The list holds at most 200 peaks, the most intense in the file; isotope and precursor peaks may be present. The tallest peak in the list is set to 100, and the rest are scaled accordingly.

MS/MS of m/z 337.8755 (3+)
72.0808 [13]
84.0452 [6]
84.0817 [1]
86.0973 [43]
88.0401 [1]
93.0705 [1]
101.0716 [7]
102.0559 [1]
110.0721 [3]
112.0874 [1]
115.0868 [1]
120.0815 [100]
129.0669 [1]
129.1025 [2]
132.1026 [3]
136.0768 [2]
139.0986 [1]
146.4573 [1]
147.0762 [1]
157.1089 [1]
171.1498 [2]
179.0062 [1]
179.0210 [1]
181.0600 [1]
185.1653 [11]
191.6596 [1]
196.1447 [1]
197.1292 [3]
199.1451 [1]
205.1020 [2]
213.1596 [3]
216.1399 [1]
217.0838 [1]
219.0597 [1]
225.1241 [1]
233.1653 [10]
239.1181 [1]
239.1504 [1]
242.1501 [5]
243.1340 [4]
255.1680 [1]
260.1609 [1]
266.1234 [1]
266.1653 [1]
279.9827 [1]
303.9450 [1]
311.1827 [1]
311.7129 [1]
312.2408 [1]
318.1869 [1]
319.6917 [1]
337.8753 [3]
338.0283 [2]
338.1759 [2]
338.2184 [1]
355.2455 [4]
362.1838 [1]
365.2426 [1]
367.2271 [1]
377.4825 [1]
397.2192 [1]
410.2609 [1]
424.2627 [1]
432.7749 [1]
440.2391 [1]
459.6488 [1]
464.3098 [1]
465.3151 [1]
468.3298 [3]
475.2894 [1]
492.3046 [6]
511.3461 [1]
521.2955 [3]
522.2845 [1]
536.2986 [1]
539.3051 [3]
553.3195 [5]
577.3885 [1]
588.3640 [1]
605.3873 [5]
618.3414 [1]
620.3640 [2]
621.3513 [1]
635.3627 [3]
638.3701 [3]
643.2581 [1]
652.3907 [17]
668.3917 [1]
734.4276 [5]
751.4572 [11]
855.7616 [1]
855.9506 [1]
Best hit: FLVVRHQL
Reliability: 0.99
PTMs: none
Bonds covered: 7 of 7
Protein match: Cytochrome c oxidase subunit 7C, mitochondrial (COX7C, P15954)
Protein positions: 53-60
Protein's organism: Homo sapiens
Peaks accounted for: 120.0815 is imm F, 86.0973 is imm L/I, 652.3907 is y5, 72.0808 is imm V, 185.1653 is int LV-CO, 751.4572 is y6, 233.1653 is a2, 101.0716 is imm Q, 492.3046 is int VVRH, 84.0452 is imm Q-NH3, 734.4276 is y6-NH3, 242.1501 is y2-H2O, 553.3195 is y4, 243.1340 is y2-NH3, 355.2455 is int VVR, 635.3627 is y5-NH3, 337.8753 is precursor+++, 132.1026 is y1, 213.1596 is int LV, 110.0721 is imm H, 468.3298 is int LVVR, 521.2955 is int VRHQ, 171.1498 is int VV-CO, 424.2627 is y7-NH3++, 432.7749 is y7++, 397.2192 is y3, 536.2986 is y4-NH3, 318.1869 is y5-NH3++, 260.1609 is y2, 112.0874 is imm R-NH3, 266.1234 is int HQ, 199.1451 is int VV

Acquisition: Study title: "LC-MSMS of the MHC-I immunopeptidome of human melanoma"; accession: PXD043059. Organism of origin: Homo sapiens. Sample details: extract: MHC class I immunoprecipitated peptides. Digestion protocol: none (no protease). The instrument used was orbitrap.